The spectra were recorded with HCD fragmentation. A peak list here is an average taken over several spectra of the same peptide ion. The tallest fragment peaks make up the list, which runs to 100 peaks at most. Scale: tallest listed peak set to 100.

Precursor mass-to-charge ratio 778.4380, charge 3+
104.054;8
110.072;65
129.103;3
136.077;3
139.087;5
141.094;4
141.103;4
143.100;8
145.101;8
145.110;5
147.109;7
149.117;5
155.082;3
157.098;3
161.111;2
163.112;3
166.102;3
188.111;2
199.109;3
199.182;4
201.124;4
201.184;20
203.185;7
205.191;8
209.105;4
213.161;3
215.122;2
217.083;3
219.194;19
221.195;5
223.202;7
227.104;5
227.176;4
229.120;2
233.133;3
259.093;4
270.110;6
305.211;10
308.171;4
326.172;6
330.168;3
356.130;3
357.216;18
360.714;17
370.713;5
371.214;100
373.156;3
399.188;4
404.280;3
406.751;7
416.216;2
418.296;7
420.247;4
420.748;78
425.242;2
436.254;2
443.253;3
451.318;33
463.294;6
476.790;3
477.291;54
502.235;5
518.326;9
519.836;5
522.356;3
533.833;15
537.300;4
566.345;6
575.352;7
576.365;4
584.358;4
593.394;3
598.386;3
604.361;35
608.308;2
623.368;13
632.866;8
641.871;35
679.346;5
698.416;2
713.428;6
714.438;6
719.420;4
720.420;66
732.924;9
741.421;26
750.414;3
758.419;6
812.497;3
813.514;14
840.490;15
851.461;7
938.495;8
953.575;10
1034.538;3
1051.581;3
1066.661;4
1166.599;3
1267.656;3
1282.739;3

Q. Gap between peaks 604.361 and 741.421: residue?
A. The gap is 137.060, which matches histidine (H), residue mass 137.059.

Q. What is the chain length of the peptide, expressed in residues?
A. It has 16 residues.

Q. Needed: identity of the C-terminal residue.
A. K (lysine).

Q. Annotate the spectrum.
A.
451.318 y1
566.345 y2
623.368 y3
720.420 y4
360.714 y4 2+
851.461 y5
938.495 y6
1051.581 y7
1166.599 y8
1267.656 y9
418.296 b1
604.361 b3
741.421 b4
371.214 b4 2+
840.490 b5
420.748 b5 2+
953.575 b6
477.291 b6 2+
1066.661 b7
533.833 b7 2+
584.358 b8 2+
1282.739 b9
641.871 b9 2+
698.416 b10 2+
575.352 b8-H2O 2+
632.866 b9-H2O 2+
732.924 b11-H2O 2+
576.365 a3
713.428 a4
812.497 a5
155.082 internal PG
199.182 internal LI-CO
201.124 internal LS
209.105 internal AH
213.161 internal VL
217.083 internal TD
227.176 internal LI
229.120 internal DL
270.110 internal PGD
308.171 internal AHV
330.168 internal ITD
373.156 internal SMPG
443.253 internal LITD
104.054 Imm-M
110.072 Imm-H
305.211 intact tag

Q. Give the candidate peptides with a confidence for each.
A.
#1 [iTRAQ8plex]-LDAHVLITDLSMPGDK[iTRAQ8plex] | 99%

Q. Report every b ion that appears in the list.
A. b1, b3, b4, b5, b6, b7, b8, b9 and b10.

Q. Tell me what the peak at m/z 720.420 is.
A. m/z 720.420 = y4; the last 4 residues (PGDK), charge 1+.

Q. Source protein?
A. Transcriptional regulatory protein RcsB (rcsB, P0DMC7), residues 48 to 63.